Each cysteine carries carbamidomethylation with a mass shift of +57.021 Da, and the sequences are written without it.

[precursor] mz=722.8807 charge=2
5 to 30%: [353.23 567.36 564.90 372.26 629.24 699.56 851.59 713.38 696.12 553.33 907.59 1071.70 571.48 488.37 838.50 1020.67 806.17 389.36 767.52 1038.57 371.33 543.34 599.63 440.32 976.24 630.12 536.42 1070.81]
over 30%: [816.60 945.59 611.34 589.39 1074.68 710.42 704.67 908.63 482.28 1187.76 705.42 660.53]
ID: EQLEEVGATVEIK
Estimated confidence: 0.50
Runners-up: EQLEEVGATVELK - 0.50
The sequence fits with Ile and with Leu.
Observed mass: 1443.747 Da
Explained peaks for the leading candidate: 353.23 -> b3-H2O, 371.33 -> b3, 372.26 -> y3-NH3, 389.36 -> y3, 482.28 -> b4-H2O, 488.37 -> y4, 571.48 -> y5-H2O, 589.39 -> y5, 611.34 -> b5-H2O, 629.24 -> b5, 630.12 -> b5 M+1, 660.53 -> y6, 699.56 -> y7-H2O, 710.42 -> b6-H2O, 767.52 -> b7-H2O, 816.60 -> y8, 838.50 -> b8-H2O, 945.59 -> y9, 1038.57 -> b10-H2O, 1074.68 -> y10, 1187.76 -> y11

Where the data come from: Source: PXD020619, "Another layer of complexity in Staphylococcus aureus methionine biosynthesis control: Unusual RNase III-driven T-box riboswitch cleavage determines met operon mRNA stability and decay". Taxonomy: Staphylococcus aureus subsp. aureus str. Newman. Conditions of this sample: strain: Newman; material: cells; medium: chemically defined medium without methionine; treatment: methionine addition after methionine deprivation; dose: 10 mM methionine. Proteins were digested with trypsin. MS2 resolution: low (0.5 m/z tolerance).